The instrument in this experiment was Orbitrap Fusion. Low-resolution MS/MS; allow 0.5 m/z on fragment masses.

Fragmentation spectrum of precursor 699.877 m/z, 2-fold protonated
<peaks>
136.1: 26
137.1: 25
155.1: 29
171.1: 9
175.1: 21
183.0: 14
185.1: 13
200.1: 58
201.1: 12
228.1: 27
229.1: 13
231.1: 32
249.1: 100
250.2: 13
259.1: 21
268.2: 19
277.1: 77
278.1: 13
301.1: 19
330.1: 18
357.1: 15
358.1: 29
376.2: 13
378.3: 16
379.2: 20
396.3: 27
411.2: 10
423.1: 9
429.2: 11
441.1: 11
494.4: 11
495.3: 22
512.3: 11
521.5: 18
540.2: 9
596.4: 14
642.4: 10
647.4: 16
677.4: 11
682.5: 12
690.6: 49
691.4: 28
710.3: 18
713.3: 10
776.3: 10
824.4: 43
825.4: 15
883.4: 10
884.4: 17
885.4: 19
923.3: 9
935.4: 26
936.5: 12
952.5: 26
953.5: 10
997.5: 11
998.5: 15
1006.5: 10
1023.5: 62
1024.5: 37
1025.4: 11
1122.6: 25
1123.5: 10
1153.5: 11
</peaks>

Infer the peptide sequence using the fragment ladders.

For the precursor at m/z 699.877 in charge state 2+, the neutral mass is 1397.739 Da.

In the y series, reading runs from the C-terminus and begins at water plus a proton (19.018):
y 155.1: +136.1 = an open gap
y 268.2: +113.1 = L/I
y 396.3: +128.1 = K/Q
y 495.3: +99.0 = V
y 596.4: +101.1 = T
y 710.3: +113.9 = N
y 824.4: +114.1 = N
y 952.5: +128.1 = K/Q
y 1023.5: +71.0 = A
y 1122.6: +99.1 = V
MH+ exceeds the last y ion by 276.1, corresponding to a gap that fits E + F, or E + M(+15.99), or L/I + Y (order open)

We read the b series from the N-terminus, starting from a proton (1.007):
b2 277.1: +276.1 = a gap that fits E + F, or E + M(+15.99), or L/I + Y (order open)
b3 376.2: +99.1 = V

That gives <gap 276.1>VA(K/Q)NNTV(K/Q)L<gap 136.1>; these steps do not settle the rest. Leu and Ile weigh the same, so both are written L.

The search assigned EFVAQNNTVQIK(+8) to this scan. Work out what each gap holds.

276.1 = EF (calculated 276.111)
136.1 = K(+8) (calculated 136.109)
Peptide mass: 1397.739 Da (calculated).

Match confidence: 99%
Assignments:
155.1,y1+
249.1,a2+
259.1,b2-H2O+
268.2,y2+
277.1,b2+
358.1,b3-H2O+
376.2,b3+
378.3,y3-H2O+
379.2,y3-NH3+
396.3,y3+
429.2,b4-H2O+
495.3,y4+
512.3,y9++
596.4,y5+
690.6,parent-H2O++
710.3,y6+
824.4,y7+
825.4,y7+ iso1
935.4,y8-NH3+
936.5,y8-NH3+ iso1
952.5,y8+
953.5,y8+ iso1
1006.5,y9-NH3+
1023.5,y9+
1024.5,y9+ iso1
1122.6,y10+
1123.5,y10+ iso1